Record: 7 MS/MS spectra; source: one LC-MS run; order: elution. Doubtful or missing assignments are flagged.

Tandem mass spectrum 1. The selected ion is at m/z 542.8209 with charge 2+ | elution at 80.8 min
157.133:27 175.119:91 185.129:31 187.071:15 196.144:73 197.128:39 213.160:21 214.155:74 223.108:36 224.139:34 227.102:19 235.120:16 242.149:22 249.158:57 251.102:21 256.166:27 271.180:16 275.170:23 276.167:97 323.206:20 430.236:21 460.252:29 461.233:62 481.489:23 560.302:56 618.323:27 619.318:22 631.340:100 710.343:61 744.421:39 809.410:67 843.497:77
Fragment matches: 214.155 [a2+], 224.139 [b2-H2O+], 242.149 [b2+], 275.170 [y3+], 323.206 [b3-H2O+], 461.233 [y5+], 560.302 [y6+], 631.340 [y7+], 744.421 [y8+], 843.497 [y9+]
Peptide call: QIVIAVGEGAK (prob. 99%)

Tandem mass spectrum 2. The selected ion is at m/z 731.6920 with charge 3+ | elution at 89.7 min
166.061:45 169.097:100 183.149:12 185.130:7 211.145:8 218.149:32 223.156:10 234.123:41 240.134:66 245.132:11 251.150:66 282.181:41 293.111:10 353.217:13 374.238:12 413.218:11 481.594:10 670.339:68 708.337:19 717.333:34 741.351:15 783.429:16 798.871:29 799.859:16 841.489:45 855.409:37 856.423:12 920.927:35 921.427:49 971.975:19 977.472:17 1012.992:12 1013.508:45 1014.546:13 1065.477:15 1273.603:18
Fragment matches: 169.097 [b2+], 185.130 [internal AL], 218.149 [y2+], 240.134 [b3+], 245.132 [internal LM], 282.181 [internal PAL], 353.217 [b4+], 374.238 [y4+], 413.218 [internal PALM], 741.351 [y14++], 798.871 [y15++], 841.489 [y8+], 855.409 [y16++], 920.927 [y17++], 921.427 [y17++ isotope], 977.472 [y18++], 1012.992 [y19++]
Peptide call: APALMIDDDTHGDVRPDGVAK (prob. 90%)

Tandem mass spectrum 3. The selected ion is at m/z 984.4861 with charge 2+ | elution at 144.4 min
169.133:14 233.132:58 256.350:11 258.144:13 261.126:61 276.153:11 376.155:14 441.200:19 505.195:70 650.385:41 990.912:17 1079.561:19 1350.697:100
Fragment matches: 233.132 [a2+], 258.144 [y2-H2O+], 261.126 [b2+], 276.153 [y2+], 376.155 [b3+], 441.200 [b4-CH4SO+], 505.195 [b4+], 650.385 [y5+], 1079.561 [y9+], 1350.697 [y12+]
Peptide call: M(ox)LDEIGDVSNIDKFVEK (prob. 90%)

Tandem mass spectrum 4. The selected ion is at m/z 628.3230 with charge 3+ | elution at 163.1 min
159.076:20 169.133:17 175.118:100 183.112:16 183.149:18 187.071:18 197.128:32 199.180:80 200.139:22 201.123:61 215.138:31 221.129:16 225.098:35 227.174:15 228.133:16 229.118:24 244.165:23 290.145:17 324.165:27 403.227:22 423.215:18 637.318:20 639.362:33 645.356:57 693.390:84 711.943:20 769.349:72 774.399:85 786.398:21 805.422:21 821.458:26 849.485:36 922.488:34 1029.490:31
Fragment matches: 175.118 [y1+], 225.098 [b2+], 290.145 [y2+], 324.165 [b3+], 403.227 [y3+], 645.356 [y5+], 769.349 [b8+], 774.399 [y6+]
Peptide call: SHVSGSVDLNLEELIDR (prob. 99%)

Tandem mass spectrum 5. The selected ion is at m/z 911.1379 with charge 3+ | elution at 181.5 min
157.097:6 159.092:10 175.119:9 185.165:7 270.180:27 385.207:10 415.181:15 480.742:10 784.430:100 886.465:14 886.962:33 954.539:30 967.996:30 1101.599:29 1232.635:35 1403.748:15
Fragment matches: 157.097 [b2+], 270.180 [b3+], 415.181 [internal LDAD], 784.430 [y7+], 886.465 [y17++], 954.539 [y9+], 967.996 [y18++], 1101.599 [y10+], 1232.635 [y11+]
Peptide call: VGILDADIYGPSQGIMFGLPEGTRPK (prob. 90%)

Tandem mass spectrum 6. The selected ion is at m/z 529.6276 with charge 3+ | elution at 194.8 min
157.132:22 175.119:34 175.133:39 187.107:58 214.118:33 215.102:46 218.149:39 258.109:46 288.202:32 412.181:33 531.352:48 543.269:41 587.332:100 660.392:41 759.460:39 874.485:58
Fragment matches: 187.107 [internal VD-CO], 214.118 [internal AAA], 215.102 [internal VD], 218.149 [y2+], 258.109 [internal DAA], 412.181 [b5-H2O+], 531.352 [y5+], 660.392 [y6+], 759.460 [y7+], 874.485 [y8+]
Peptide call: TDAAALAVDVESLLAK (prob. 90%)

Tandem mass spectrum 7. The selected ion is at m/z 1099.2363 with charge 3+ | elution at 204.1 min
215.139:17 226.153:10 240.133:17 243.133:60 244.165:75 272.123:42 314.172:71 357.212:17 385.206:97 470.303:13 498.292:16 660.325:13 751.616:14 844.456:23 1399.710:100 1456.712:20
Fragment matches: 215.139 [a2+], 226.153 [y2-H2O+], 240.133 [internal PAA], 243.133 [b2+], 244.165 [y2+], 272.123 [internal EAA], 314.172 [b3+], 357.212 [a4+], 385.206 [b4+], 498.292 [b5+], 1399.710 [y27++]
Peptide call: IEAALPAALADLAEDRWAEAAAGIMTTDTLPK (prob. 60%)

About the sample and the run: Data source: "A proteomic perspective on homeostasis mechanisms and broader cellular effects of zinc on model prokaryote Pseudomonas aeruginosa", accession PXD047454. The biological source of the sample is Pseudomonas aeruginosa PAO1. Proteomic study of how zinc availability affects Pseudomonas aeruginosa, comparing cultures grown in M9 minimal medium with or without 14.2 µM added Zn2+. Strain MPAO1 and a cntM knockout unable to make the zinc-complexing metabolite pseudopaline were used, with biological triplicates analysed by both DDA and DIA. Cell pellets lysed in HEPES/SDS, benzonase, DTT/iodoacetamide, magnetic bead (SP3-like) clean-up, trypsin digestion; C18 nanoLC 240-min gradient on Q Exactive, DDA top10 and DIA 24 m/z windows. The sample: material: cells; medium: M9 minimal medium; time: 16 h (mid-log phase). Protease for the digest: trypsin. Acquisition instrument: Q Exactive.